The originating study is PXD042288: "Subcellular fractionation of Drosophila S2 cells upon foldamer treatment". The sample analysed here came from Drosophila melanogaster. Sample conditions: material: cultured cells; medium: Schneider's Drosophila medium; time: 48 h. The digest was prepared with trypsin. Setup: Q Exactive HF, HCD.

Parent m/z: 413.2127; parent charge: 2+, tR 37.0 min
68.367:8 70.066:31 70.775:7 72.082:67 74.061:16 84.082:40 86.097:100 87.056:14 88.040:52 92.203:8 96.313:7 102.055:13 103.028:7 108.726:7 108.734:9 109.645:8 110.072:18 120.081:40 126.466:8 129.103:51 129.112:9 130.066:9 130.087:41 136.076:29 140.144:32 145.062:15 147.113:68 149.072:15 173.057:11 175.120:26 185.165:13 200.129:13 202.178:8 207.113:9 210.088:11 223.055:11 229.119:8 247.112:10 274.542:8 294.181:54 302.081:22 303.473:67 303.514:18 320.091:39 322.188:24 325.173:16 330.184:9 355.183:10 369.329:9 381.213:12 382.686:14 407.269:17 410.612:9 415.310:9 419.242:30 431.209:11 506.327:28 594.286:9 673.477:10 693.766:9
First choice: DGM[Oxidation]VLFK (prob. 98%)
Elemental formula: C37H60N8O11S; Calculated monoisotopic mass: 824.4102 Da; Matched intensity: 52%; Bond coverage: 5 of 6; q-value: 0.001; Measured neutral mass: 824.411 Da; Residues the ladder does not order: D1-G2
Annotated peaks:
immonium V 72.082
immonium K-NH3 84.082
immonium L/I 86.097
a1 88.040
immonium F 120.081
y1-H2O 129.103
y1-NH3 130.087
a2 145.062
y1 147.113
b2 173.057
int. M[Oxidation]V 247.112
y2 294.181
b3-H2O 302.081
b3 320.091
p-CH4SO²⁺ 381.213
y3 407.269
y4 506.327